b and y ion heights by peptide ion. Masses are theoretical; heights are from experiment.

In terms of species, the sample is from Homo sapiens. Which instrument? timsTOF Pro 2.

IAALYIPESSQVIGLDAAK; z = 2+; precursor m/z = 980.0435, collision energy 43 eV
256.166	952	b3
369.250	695	b4
404.214	770	y4
532.313	999	b5
574.320	547	y6
645.397	945	b6
687.404	574	y7
1001.563	196	y10
1314.690	661	y13
1427.774	580	y14

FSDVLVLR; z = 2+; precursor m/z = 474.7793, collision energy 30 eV
288.203	365	y2
350.135	646	b3
387.271	330	y3
449.203	353	b4
500.355	662	y4
562.287	279	b5
599.424	620	y5
714.451	419	y6
801.483	999	y7

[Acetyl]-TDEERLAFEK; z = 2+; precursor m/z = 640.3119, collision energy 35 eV
423.224	802	y3
494.261	824	y4
607.345	765	y5
673.279	542	b5
763.446	718	y6
786.363	632	b6
857.400	999	b7
892.489	595	y7
1004.468	250	b8
1133.511	839	b9

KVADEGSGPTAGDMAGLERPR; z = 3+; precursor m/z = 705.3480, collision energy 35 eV
228.171	999	b2
414.235	796	b4
465.253	919	y8^2
543.277	914	b5
600.299	235	b6
685.846	791	y13^2
687.331	742	b7
727.421	289	y6
757.873	748	y15^2
786.383	711	y16^2
850.905	630	y17^2
908.418	224	y18^2
929.499	395	y8
943.937	668	y19^2
993.471	534	y20^2
1070.511	534	b12
1185.538	470	b13

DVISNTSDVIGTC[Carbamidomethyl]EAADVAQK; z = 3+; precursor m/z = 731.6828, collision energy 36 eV
328.187	684	b3
346.208	538	y3
415.219	478	b4
496.229	999	y9^2
529.262	295	b5
560.304	541	y5
630.309	92	b6
631.341	538	y6
631.806	720	y12^2
681.340	728	y13^2
702.378	653	y7
717.341	704	b7
831.421	657	y8
832.368	684	b8
931.437	247	b9
991.451	390	y9
1039.507	478	y20^2
1092.499	44	y10
1262.604	187	y12

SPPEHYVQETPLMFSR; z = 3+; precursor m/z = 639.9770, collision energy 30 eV
375.702	999	y6^2
409.219	594	y3
426.226	232	y7^2
469.722	708	b8^2
534.243	640	b9^2
540.260	691	y4
548.246	527	b5
554.776	645	y9^2
584.767	603	b10^2
653.344	489	y5
689.836	438	b12^2
711.310	367	b6
750.397	898	y6
754.372	662	y12^2
755.356	535	b13^2
810.378	282	b7
851.444	245	y7
867.419	489	y14^2
1067.479	476	b9
1108.546	375	y9

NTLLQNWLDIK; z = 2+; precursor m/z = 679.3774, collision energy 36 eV
216.098	993	b2
329.182	704	b3
375.224	681	y3
442.266	757	b4
488.308	993	y4
570.325	999	b5
674.387	629	y5
788.430	549	y6
916.489	774	y7
983.531	722	b8
1029.573	497	y8
1098.558	231	b9
1142.657	826	y9
1211.642	872	b10

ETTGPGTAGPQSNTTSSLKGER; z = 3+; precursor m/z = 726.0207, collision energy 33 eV
543.241	633	b6
715.326	378	b8
731.368	668	y14^2
766.887	674	y15^2
817.411	816	y16^2
877.474	343	y8
894.448	739	y18^2
922.958	999	y19^2
973.482	579	y20^2

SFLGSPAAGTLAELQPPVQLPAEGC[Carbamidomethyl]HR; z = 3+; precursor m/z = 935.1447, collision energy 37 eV
470.227	734	y8^2
492.245	501	b5
660.335	390	b7
680.843	999	y12^2
729.310	193	y6
801.414	518	y14^2
826.362	373	y7
889.441	298	b10
901.454	645	y16^2
939.447	350	y8
957.996	537	y17^2
1037.031	229	y19^2
1073.563	72	b12
1108.068	321	y21^2
1156.594	619	y22^2
1202.605	167	b13
1228.621	475	y24^2
1263.626	390	y11
1315.689	350	b14

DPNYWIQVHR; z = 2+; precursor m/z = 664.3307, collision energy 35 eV
411.246	674	y3
490.193	674	b4
539.305	758	y4
652.389	999	y5
676.273	664	b5
838.468	553	y6
1001.532	317	y7
1115.574	250	y8